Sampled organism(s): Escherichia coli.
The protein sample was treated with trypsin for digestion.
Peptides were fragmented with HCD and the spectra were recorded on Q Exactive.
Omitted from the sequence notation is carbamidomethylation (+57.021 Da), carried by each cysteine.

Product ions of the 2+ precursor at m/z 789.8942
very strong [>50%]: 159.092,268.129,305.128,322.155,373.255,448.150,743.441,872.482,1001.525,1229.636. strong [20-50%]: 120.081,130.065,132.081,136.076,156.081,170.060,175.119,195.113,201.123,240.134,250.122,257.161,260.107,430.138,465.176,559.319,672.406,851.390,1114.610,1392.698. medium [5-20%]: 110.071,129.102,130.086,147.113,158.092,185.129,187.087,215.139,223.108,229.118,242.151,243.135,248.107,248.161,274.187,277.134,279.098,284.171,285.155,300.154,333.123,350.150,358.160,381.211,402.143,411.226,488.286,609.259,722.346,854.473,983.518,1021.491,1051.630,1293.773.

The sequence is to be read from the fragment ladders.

The precursor ion at m/z 789.8942 carries charge 2+, so its neutral mass is 1577.774 Da.

In the y series, reading runs from the C-terminus and begins at water plus a proton (19.018):
y1 175.119: +156.101 = R
y2 274.187: +99.068 = V
y3 373.255: +99.068 = V
y4 488.286: +115.031 = D
y5 559.319: +71.033 = A
y6 672.406: +113.087 = L/I
y7 743.441: +71.035 = A
y8 872.482: +129.041 = E
y9 1001.525: +129.043 = E
y10 1114.610: +113.085 = L/I
y11 1229.636: +115.026 = D
y12 1392.698: +163.062 = Y
Gap from the last y ion to MH+: 186.08 = W

b ions, from the N-terminus, starting at a proton (1.007):
b2 350.150: +349.143 = maybe W + Y; order not shown
b3 465.176: +115.026 = D

Peptide match WYDLEEALADVVR; calc. mass 1577.773 Da. Caveat: nothing in these steps tells L from I.

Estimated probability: 0.99
Annotated peaks: y1 = 175.119; y2 = 274.187; y3 = 373.255; y4 = 488.286; y5 = 559.319; y6 = 672.406; y7 = 743.441; y8 = 872.482; y9 = 1001.525; y10 = 1114.610; y11 = 1229.636; y12 = 1392.698; b2 = 350.150; b3 = 465.176; y1-NH3 = 158.092; y2-NH3 = 257.161; y8-H2O = 854.473; y9-H2O = 983.518; a2 = 322.155; internal AL = 185.129; internal DL-CO = 201.123; internal LE-CO = 215.139; internal DL = 229.118; internal LE = 243.135; internal YD = 279.098; internal LAD = 300.154; internal DLE = 358.160; imm(Y) = 136.076; imm(W) = 159.092